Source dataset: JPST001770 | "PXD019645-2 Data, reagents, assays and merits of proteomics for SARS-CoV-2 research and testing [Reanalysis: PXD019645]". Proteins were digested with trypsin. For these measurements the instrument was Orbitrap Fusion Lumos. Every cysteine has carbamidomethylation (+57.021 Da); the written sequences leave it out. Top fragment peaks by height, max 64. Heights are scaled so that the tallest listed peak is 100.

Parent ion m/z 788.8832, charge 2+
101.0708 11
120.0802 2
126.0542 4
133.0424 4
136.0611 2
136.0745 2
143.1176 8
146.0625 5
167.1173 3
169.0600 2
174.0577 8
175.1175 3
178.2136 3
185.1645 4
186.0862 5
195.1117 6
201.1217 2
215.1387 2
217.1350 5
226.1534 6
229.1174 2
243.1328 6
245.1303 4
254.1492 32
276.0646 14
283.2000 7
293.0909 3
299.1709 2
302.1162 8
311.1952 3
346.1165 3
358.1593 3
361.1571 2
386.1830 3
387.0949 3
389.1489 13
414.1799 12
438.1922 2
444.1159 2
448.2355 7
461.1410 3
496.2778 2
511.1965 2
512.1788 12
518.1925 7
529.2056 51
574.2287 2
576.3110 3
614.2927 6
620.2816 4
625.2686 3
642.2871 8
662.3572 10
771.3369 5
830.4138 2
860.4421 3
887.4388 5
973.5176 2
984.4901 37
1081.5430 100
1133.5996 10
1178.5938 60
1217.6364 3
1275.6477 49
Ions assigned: 175.1175 (y1 +R); 448.2355 (y3 +CL); 620.2816 (y5 +GD); 830.4138 (y7 +PL); 887.4388 (y8 +G); 984.4901 (y9 +P); 1081.5430 (y10 +P); 1178.5938 (y11 +P); 1275.6477 (y12 +P); 174.0577 (b1 +(+42.01)-M); 302.1162 (b2 +Q); 146.0625 (a1); 167.1173 (int(PP-28)); 195.1117 (int(PP)); 276.0646 (int(DC)); 389.1489 (int(DCL)); 101.0708 (immonium Q); 133.0424 (immonium C(cam))
Top hit: (+42.01)-MQPPPPGPLGDCLR
Confidence: almost certain, 99%
Chemical formula: C68H109N19O20S2; Calculated mass: 1575.7538 Da; Precursor neutral mass: 1575.752 Da; Residues the ladder does not order: P8-L9, G10-D11, C12-L13